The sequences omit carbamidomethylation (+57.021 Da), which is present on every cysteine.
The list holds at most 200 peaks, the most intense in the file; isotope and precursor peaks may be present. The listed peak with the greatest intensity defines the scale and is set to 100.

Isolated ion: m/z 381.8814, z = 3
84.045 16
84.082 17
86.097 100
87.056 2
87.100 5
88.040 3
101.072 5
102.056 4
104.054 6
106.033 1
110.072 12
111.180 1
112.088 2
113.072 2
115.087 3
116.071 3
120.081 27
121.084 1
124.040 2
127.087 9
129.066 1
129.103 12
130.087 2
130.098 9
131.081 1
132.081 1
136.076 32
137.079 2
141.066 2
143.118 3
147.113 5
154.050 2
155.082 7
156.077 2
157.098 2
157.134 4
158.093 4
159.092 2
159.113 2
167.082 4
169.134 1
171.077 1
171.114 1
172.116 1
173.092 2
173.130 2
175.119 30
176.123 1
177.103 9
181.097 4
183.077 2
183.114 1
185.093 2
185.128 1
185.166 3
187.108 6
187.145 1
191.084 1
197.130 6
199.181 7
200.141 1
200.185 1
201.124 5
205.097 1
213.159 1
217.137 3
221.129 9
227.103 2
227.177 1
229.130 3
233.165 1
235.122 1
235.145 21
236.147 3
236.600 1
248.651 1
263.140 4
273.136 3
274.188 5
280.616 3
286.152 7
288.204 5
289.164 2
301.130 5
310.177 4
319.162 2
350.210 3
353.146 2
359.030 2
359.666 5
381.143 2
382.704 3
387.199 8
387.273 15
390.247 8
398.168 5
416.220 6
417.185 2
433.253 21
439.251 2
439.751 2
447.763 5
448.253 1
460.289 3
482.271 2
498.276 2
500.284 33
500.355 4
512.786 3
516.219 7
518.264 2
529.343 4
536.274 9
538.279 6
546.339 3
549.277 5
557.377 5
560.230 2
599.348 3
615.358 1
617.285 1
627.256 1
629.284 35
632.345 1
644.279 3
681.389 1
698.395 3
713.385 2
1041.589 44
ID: HYTNAGLLVR
Estimated probability: 99%
Mass error: +2.4 ppm
Bonds covered: 7 of 9
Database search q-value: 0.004
Explained peaks: 86.10: imm L/I | 136.08: imm Y | 175.12: y1 | 387.27: y3 | 110.07: imm H | 516.22: b4 | 274.19: y2 | 301.13: b2 | 87.10: imm L/I M+1 | 557.38: y5 | 158.09: y1-NH3 | 500.36: y4 | 644.28: b6 | 273.14: a2 | 137.08: imm Y M+1 | 112.09: imm R-NH3 | 87.06: imm N | 627.26: b6-NH3 | 176.12: y1 M+1

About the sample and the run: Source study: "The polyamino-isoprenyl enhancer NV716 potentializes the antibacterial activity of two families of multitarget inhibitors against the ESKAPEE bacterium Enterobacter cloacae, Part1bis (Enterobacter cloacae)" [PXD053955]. The sample comes from Enterobacter cloacae. Sample conditions: strain: ATCC 23355; material: cell lysate; extract: streptavidin enrichment of click-labelled proteins. The proteins were cleaved with trypsin. Run on Q Exactive Plus. Charge deconvolution was applied to those fragments whose charge was readable.